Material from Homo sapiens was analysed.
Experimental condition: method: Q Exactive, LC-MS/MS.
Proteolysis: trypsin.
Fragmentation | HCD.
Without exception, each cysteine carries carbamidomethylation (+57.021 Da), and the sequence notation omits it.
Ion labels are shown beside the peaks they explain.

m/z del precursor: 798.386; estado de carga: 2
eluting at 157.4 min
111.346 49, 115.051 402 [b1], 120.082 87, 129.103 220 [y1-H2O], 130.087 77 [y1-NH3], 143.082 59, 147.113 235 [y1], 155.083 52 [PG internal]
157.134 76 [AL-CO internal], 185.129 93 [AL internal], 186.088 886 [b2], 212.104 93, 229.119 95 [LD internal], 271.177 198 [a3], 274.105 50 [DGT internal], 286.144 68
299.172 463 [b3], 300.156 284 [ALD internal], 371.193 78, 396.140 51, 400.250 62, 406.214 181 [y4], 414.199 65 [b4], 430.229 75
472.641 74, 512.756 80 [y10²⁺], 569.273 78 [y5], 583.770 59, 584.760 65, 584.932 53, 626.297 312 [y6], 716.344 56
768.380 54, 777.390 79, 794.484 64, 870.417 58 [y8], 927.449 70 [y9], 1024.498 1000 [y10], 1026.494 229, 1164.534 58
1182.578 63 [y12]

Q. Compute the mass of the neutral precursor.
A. 1594.757 Da, calculated as (m/z − 1.00728) × 2.

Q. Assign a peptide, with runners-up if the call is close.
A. {"[Carbamyl]-AALDGTPGMIGYGMAK": "99%"}